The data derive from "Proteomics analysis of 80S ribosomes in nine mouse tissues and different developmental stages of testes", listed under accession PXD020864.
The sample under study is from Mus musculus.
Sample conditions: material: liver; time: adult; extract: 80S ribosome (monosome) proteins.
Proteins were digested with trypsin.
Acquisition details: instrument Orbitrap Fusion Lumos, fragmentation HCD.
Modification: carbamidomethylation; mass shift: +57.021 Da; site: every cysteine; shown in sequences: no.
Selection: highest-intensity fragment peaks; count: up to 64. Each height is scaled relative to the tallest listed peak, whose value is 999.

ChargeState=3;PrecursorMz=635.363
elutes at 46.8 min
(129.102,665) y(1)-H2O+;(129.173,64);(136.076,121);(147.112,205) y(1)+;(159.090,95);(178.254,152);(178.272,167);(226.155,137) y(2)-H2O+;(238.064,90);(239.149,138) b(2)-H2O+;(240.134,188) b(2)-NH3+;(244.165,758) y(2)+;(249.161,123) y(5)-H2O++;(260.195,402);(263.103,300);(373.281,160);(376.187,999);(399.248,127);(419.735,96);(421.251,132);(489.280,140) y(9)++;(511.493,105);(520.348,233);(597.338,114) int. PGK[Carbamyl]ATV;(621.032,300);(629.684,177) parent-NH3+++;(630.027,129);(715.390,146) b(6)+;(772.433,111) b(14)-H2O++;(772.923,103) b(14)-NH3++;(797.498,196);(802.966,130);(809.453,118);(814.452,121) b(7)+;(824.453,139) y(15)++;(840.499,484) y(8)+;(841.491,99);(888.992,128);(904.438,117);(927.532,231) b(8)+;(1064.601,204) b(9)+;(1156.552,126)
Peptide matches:
- KQMVIDVLHPGK[Carbamyl]ATVPK [speculative, 35%]
Neutral mass: 1903.067 Da